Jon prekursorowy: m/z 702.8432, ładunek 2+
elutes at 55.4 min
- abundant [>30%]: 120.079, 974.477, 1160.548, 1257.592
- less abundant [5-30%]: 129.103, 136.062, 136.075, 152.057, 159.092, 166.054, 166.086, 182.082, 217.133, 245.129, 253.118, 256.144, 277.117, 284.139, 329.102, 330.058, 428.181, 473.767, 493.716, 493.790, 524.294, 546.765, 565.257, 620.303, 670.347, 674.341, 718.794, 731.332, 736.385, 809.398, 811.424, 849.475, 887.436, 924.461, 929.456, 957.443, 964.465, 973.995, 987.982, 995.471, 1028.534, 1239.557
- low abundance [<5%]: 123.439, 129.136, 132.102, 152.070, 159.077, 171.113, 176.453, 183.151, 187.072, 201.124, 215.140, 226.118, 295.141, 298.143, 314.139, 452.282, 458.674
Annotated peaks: 166.086 = y1+ +F, 731.332 = y7+, 887.436 = y8+ +R, 974.477 = y9+ +S, 1160.548 = y10+ +W, 1257.592 = y11+ +P, 245.129 = b2+ +FP, 674.341 = b5+ +WSR, 620.303 = b11++, 277.117 = y2-H2O+, 957.443 = y9-NH3+, 217.133 = a2+, 159.077 = GE-CO internal, 187.072 = GE internal, 256.144 = PW-CO internal, 284.139 = PW internal, 120.079 = F immonium, 159.092 = W immonium
Putative peptide: FPWSRPPGQGEF [99%]
Elemental formula: C67H89N17O17
Calculated mass: 1403.6622 Da
Precursor error: +6.8 ppm
Intensity explained: 56%
Bonds covered: 6 of 11
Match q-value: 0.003
From protein: Interleukin-2 receptor subunit beta (IL2RB, P14784)
Species: Homo sapiens
Measured neutral mass: 1403.672 Da

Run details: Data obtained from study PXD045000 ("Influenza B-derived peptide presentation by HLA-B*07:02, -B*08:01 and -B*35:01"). This one is from Homo sapiens. Experimental condition: strain: C1R.B*35:01; material: B-lymphoblastoid cells; genotype: transfected with HLA-B*35:01; treatment: uninfected; extract: HLA class I peptides immunopurified with W6/32 antibody; fraction: pool 6. The peptides went into the measurement without being digested by a protease. Instrument | Q Exactive.